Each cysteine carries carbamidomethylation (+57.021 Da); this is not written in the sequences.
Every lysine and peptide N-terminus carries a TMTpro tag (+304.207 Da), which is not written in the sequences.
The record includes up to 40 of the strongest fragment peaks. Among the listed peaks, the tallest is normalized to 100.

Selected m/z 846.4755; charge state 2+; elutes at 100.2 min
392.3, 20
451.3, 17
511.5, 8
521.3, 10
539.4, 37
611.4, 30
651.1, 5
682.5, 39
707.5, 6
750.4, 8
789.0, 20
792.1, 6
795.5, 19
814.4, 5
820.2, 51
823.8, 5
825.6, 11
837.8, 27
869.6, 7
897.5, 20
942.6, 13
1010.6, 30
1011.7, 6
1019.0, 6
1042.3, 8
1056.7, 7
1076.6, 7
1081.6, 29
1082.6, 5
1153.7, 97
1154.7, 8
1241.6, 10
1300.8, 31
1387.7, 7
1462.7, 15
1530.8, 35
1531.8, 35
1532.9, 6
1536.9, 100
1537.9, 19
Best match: SFPNFLACK (firm)
Elemental formula: C66[13C]14H124N14[15N]4O19S | Calculated monoisotopic mass: 1690.9362 Da | Cleavages seen: 8 of 8 | Protein match: NADH dehydrogenase [ubiquinone] 1 beta subcomplex subunit 7 (Ndufb7, Q9CR61) | Location: 73-81 | Taxon: Mus musculus | Cleavage: one end was not made by the enzyme | Order not shown by the fragments: none
Ions assigned: [(451.3, "y1"), (611.4, "y2"), (682.5, "y3"), (795.5, "y4"), (942.6, "y5"), (1056.7, "y6"), (1153.7, "y7"), (1300.8, "y8"), (651.1, "y8^2"), (392.3, "b1"), (539.4, "b2"), (750.4, "b4"), (897.5, "b5"), (1010.6, "b6"), (1081.6, "b7"), (1241.6, "b8"), (521.3, "b2-18"), (511.5, "a2"), (869.6, "a5"), (837.8, "precursor-18^2"), (1011.7, "b6 iso1"), (1082.6, "b7 iso1"), (1154.7, "y7 iso1")]

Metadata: Organism of origin: Mus musculus. The sample: material: retina; mixed conditions: nine mouse strains at 4, 12 and 18 months, both sexes, plus pooled carrier channel. The proteins had been digested by trypsin. Instrument: Orbitrap Eclipse; fragmentation: CID. Fragment masses are of low resolution, good to about 0.5 m/z.